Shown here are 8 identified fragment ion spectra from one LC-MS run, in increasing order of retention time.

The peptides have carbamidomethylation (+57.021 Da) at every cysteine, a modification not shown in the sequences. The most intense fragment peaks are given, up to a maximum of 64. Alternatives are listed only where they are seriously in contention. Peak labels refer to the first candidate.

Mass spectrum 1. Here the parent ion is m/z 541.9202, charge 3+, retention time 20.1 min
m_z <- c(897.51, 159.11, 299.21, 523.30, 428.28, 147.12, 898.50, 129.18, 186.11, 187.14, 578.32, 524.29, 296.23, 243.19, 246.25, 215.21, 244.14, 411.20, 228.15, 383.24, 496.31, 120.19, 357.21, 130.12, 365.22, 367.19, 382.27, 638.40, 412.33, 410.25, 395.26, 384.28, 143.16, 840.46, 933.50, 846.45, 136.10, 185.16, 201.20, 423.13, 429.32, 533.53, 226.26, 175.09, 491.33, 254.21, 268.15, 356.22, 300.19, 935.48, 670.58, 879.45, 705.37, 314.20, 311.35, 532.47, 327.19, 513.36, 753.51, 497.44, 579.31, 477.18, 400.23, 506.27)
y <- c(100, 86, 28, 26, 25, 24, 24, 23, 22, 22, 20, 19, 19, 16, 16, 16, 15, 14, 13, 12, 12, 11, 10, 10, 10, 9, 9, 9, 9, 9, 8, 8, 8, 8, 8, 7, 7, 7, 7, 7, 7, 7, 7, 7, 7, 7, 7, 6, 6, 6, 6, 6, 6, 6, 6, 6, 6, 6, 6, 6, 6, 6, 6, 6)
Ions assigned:
| m/z | ion |
|---|---|
| 147.12 | y1 +K |
| 491.33 | y4 +SCP |
| 246.25 | y4(2+) |
| 578.32 | y5 +S |
| 533.53 | y10(2+) |
| 846.45 | b7 |
| 933.50 | b8 +S |
| 129.18 | y1-H2O |
| 268.15 | b2-H2O |
| 382.27 | b3-NH3 |
| 579.31 | y5 iso1 |
Candidate sequences: {"ERLCTADSLSSCPK": 0.99}
Molecular formula: C64H110N20O25S2; Monoisotopic mass: 1622.7392 Da; Precursor mass error: -0.3 ppm; Bonds covered: 6 of 13; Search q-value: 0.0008; Organism: Exaiptasia diaphana; Residues whose order the peaks leave open: E1-C4, T5-D7, S11-P13

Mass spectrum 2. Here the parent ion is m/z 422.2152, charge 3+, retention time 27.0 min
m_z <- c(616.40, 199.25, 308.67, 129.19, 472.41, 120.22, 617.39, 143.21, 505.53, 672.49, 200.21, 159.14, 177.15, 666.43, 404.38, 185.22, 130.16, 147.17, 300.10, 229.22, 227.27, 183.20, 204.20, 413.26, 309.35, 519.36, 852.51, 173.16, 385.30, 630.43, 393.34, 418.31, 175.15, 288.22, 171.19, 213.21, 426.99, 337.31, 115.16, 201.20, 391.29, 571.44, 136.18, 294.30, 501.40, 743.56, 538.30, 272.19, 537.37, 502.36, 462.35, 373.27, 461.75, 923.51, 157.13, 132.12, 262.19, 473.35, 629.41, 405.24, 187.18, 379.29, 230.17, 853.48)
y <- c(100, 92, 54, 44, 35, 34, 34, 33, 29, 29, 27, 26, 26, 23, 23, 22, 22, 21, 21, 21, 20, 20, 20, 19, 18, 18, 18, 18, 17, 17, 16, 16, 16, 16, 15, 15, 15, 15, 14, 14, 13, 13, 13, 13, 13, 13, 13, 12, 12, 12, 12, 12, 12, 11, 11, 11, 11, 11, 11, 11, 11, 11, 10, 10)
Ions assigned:
| m/z | ion |
|---|---|
| 147.17 | y1 +K |
| 294.30 | y2 +F |
| 537.37 | y4 +DK |
| 666.43 | y5 +E |
| 852.51 | y6 +W |
| 426.99 | y6(2+) |
| 923.51 | y7 +A |
| 462.35 | y7(2+) |
| 308.67 | y7(3+) |
| 413.26 | b5 |
| 129.19 | y1-H2O |
| 519.36 | y4-H2O |
| 120.22 | immonium F |
| 159.14 | immonium W |
| 853.48 | y6 iso1 |
Candidate sequences: {"AQAAAWEDKFK": 0.99}
Molecular formula: C58H85N15O17; Monoisotopic mass: 1263.6248 Da; Precursor mass error: -0.8 ppm; Bonds covered: 6 of 10; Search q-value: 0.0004; Residues whose order the peaks leave open: A1-A4, D8-K9

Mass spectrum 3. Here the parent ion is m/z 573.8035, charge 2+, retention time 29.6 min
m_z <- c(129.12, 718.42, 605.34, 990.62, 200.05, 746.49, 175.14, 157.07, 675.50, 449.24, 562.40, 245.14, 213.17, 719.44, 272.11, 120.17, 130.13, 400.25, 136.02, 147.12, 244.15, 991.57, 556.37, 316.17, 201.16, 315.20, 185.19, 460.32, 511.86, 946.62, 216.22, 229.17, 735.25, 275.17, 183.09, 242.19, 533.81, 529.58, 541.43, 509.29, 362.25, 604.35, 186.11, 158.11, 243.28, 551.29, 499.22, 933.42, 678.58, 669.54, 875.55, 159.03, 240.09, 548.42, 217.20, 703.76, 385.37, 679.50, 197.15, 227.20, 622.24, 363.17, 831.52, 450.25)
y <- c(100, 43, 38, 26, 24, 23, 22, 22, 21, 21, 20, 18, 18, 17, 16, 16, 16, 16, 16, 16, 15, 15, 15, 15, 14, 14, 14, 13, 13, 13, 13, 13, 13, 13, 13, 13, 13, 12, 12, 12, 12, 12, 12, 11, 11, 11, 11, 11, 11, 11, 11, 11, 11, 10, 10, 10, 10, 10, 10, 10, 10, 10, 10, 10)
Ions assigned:
| m/z | ion |
|---|---|
| 147.12 | y1 +K |
| 275.17 | y2 +Q |
| 362.25 | y3 +S |
| 449.24 | y4 +S |
| 562.40 | y5 +L |
| 675.50 | y6 +L |
| 746.49 | y7 +A |
| 875.55 | y8 +E |
| 990.62 | y9 +D |
| 157.07 | b2 +GV |
| 272.11 | b3 +D |
| 129.12 | a2 |
| 244.15 | a3 |
| 991.57 | y9 iso1 |
Candidate sequences: {"GVDEALLSSQK": 0.99}
Molecular formula: C48H83N13O19; Monoisotopic mass: 1145.5928 Da; Precursor mass error: -0.3 ppm; Bonds covered: 9 of 10; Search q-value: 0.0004; Organism: Exaiptasia diaphana; Residues whose order the peaks leave open: G1-V2

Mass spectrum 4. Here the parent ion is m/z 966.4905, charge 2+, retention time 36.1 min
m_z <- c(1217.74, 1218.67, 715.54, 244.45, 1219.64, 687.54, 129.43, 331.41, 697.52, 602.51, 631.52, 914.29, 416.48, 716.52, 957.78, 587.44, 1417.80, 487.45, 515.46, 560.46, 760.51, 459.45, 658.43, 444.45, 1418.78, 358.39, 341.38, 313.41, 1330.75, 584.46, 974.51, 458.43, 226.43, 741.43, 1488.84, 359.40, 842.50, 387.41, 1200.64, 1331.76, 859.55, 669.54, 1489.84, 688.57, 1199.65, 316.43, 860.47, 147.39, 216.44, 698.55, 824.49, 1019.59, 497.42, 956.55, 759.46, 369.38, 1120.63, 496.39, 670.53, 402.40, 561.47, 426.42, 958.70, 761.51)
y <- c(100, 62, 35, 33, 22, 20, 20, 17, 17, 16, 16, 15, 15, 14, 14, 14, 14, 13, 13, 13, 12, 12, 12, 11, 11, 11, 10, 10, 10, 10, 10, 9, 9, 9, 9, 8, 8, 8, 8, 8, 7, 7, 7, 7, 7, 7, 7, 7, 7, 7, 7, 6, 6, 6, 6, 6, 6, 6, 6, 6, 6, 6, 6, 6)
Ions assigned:
| m/z | ion |
|---|---|
| 147.39 | y1 +K |
| 244.45 | y2 +P |
| 358.39 | y3 +N |
| 459.45 | y4 +T |
| 560.46 | y5 +T |
| 631.52 | y6 +A |
| 760.51 | y7 +E |
| 859.55 | y8 +V |
| 1019.59 | y9 +C |
| 1120.63 | y10 +T |
| 1217.74 | y11 +P |
| 1330.75 | y12 +L |
| 1417.80 | y13 +S |
| 1488.84 | y14 +A |
| 216.44 | b2 +KS |
| 331.41 | b3 +D |
| 444.45 | b4 +I |
| 515.46 | b5 +A |
| 602.51 | b6 +S |
| 715.54 | b7 +L |
| 341.38 | y3-NH3 |
| 842.50 | y8-NH3 |
| 1199.65 | y11-H2O |
| 1200.64 | y11-NH3 |
| 313.41 | b3-H2O |
| 426.42 | b4-H2O |
| 497.42 | b5-H2O |
| 584.46 | b6-H2O |
| 697.52 | b7-H2O |
| 416.48 | a4 |
| 487.45 | a5 |
| 687.54 | a7 |
| 957.78 | precursor-H2O(2+) |
| 561.47 | y5 iso1 |
| 716.52 | b7 iso1 |
| 761.51 | y7 iso1 |
| 1218.67 | y11 iso1 |
| 1331.76 | y12 iso1 |
| 1418.78 | y13 iso1 |
| 1489.84 | y14 iso1 |
Candidate sequences: {"KSDIASLPTCVEATTNPK": 0.99}
Molecular formula: C81H138N22O30S; Monoisotopic mass: 1930.9670 Da; Precursor mass error: -0.3 ppm; Bonds covered: 16 of 17; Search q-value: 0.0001; Organism: Exaiptasia diaphana; Residues whose order the peaks leave open: K1-S2

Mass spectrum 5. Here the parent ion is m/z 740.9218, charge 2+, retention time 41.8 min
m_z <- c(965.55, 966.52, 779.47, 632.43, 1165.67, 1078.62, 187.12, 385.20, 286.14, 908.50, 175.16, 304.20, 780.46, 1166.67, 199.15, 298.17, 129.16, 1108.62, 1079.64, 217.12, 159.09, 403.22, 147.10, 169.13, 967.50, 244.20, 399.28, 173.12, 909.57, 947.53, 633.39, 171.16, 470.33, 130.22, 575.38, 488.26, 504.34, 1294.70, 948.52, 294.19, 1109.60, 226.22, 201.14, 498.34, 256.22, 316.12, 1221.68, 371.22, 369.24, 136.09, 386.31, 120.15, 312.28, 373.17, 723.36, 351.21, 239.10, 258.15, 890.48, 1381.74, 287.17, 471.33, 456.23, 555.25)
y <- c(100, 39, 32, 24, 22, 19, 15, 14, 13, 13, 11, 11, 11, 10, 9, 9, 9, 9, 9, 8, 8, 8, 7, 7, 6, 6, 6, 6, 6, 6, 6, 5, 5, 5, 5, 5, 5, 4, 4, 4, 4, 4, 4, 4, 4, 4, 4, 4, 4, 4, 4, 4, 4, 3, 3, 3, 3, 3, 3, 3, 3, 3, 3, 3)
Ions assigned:
| m/z | ion |
|---|---|
| 147.10 | y1 +K |
| 373.17 | y3 +LL |
| 488.26 | y4 +D |
| 1381.74 | y12 |
| 256.22 | b2 +VR |
| 1108.62 | b10 |
| 1221.68 | b11 +L |
| 129.16 | y1-H2O |
| 470.33 | y4-H2O |
| 239.10 | b2-NH3 |
| 504.34 | b5-NH3 |
| 965.55 | a9 |
| 1109.60 | b10 iso1 |
Candidate sequences: {"VRPPALEETDLLK": 0.90}
Molecular formula: C66H113N17O21; Monoisotopic mass: 1479.8297 Da; Precursor mass error: -0.4 ppm; Bonds covered: 6 of 12; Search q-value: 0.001; Organism: Exaiptasia diaphana; Residues whose order the peaks leave open: P3-T9

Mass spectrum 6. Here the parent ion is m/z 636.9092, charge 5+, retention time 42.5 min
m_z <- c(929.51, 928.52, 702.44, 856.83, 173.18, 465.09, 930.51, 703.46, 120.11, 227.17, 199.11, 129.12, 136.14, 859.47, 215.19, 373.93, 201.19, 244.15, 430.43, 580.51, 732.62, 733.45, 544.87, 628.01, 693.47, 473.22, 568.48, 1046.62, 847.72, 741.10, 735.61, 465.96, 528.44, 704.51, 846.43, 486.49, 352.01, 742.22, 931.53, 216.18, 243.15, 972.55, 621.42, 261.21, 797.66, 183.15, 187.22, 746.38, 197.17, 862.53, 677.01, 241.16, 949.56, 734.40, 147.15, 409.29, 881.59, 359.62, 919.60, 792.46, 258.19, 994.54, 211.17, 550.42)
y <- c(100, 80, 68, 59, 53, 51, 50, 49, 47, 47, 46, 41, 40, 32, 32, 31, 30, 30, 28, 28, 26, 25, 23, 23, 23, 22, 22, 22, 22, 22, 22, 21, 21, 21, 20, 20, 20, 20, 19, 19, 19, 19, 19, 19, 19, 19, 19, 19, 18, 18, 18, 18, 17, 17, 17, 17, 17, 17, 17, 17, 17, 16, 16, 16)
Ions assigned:
| m/z | ion |
|---|---|
| 147.15 | y1 +K |
| 261.21 | y2 +N |
| 677.01 | y11(2+) |
| 741.10 | y12(2+) +Q |
| 797.66 | y13(2+) +L |
| 856.83 | y21(3+) |
| 244.15 | y2-NH3 |
| 949.56 | y8-NH3 |
| 129.12 | y1-H2O or b2(2+) |
| 243.15 | y2-H2O or b4(2+) |
Candidate sequences: {"KQVEEQCAELEDQLQEEQNKVNHLNK": 0.90}
Molecular formula: C131H214N40O50S; Monoisotopic mass: 3179.5153 Da; Precursor mass error: -1.8 ppm; Bonds covered: 6 of 25; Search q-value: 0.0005; Residues whose order the peaks leave open: K1-E5, Q6-Q13, E16-L24

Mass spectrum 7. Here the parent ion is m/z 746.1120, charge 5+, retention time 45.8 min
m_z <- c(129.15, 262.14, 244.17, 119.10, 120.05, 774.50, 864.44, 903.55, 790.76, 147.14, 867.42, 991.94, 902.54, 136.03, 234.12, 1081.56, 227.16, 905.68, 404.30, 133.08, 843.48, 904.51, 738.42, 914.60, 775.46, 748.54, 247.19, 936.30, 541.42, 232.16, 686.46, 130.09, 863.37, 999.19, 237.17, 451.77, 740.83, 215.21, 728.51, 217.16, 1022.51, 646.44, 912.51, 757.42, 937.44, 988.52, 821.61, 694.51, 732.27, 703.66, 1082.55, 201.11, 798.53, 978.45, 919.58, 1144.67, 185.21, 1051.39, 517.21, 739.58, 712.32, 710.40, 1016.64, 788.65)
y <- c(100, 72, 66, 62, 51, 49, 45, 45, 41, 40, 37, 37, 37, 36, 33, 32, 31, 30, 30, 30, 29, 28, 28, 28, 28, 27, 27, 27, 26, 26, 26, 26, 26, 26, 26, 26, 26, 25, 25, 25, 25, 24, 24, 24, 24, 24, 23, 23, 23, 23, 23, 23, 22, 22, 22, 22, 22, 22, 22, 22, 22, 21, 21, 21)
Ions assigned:
| m/z | ion |
|---|---|
| 147.14 | y1 +K |
| 244.17 | y2 +P |
| 404.30 | y3 +C |
| 517.21 | y4 +L |
| 646.44 | y5 +E |
| 774.50 | y6 +Q |
| 902.54 | y7 +K |
| 451.77 | y7(2+) |
| 1144.67 | y9 +EI |
| 710.40 | y12(2+) +STS |
| 262.14 | b2 +TC |
| 129.15 | y1-H2O |
| 227.16 | y2-NH3 |
| 757.42 | y6-NH3 |
| 234.12 | a2 |
| 775.46 | y6 iso1 |
Candidate sequences: {"TCVDTCGEGCKDHFGEFM[+15.9949]CSTSEIKQELCPK": 0.99}
Molecular formula: C151H236N42O56S6; Monoisotopic mass: 3725.5235 Da; Precursor mass error: +0.0 ppm; Bonds covered: 10 of 30; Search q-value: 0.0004; Organism: Exaiptasia diaphana; Residues whose order the peaks leave open: T1-C2, V3-C19, S20-S22, E23-I24

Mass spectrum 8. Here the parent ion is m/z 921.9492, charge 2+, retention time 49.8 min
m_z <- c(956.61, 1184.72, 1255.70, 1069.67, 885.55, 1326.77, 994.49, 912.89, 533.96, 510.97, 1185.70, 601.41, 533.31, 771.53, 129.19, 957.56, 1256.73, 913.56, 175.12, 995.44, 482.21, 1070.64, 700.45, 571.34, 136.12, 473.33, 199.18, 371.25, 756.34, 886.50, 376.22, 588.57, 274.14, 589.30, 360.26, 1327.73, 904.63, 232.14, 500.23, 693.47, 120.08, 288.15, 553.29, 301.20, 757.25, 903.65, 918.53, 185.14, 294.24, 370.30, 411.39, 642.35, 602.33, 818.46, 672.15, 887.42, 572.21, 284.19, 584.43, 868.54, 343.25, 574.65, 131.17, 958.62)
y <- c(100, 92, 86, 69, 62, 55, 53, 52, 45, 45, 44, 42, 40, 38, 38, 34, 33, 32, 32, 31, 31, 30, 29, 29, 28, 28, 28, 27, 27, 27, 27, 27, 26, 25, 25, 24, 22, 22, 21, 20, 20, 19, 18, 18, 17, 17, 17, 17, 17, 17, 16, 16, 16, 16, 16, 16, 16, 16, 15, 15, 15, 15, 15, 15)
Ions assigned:
| m/z | ion |
|---|---|
| 175.12 | y1 +R |
| 232.14 | y2 +G |
| 360.26 | y3 +Q |
| 473.33 | y4 +L |
| 601.41 | y5 +Q |
| 700.45 | y6 +V |
| 771.53 | y7 +A |
| 885.55 | y8 +N |
| 956.61 | y9 +A |
| 1069.67 | y10 +L |
| 1184.72 | y11 +D |
| 1255.70 | y12 +A |
| 1326.77 | y13 +A |
| 301.20 | b3 +QGD |
| 343.25 | y3-NH3 |
| 868.54 | y8-NH3 |
| 284.19 | b3-NH3 |
| 370.30 | b4-H2O |
| 371.25 | b4-NH3 |
| 500.23 | b5-NH3 |
| 571.34 | b6-NH3 |
| 642.35 | b7-NH3 |
| 756.34 | b8-H2O |
| 912.89 | precursor-H2O(2+) |
| 602.33 | y5 iso1 |
| 886.50 | y8 iso1 |
| 957.56 | y9 iso1 |
| 1070.64 | y10 iso1 |
| 1185.70 | y11 iso1 |
| 1256.73 | y12 iso1 |
| 1327.73 | y13 iso1 |
Candidate sequences: {"QGDSEAADLANAVQLQGR": 0.99}
Molecular formula: C74H123N25O30; Monoisotopic mass: 1841.8868 Da; Precursor mass error: -1.6 ppm; Bonds covered: 14 of 17; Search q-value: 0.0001; Organism: Exaiptasia diaphana; Residues whose order the peaks leave open: Q1-D3, S4-E5

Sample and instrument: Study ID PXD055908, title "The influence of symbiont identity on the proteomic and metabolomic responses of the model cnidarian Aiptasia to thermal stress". The sample was obtained from Exaiptasia diaphana. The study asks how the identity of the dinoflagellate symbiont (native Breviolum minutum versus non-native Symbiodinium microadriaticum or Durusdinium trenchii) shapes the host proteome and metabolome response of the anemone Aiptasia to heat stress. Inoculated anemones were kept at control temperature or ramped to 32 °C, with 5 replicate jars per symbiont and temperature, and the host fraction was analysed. The sample: material: host tissue fraction (symbionts removed). The peptides come from proteins digested with trypsin. Spectra were acquired by HCD fragmentation; the instrument was Orbitrap Fusion Lumos. Low-resolution MS/MS; allow 0.5 m/z on fragment masses.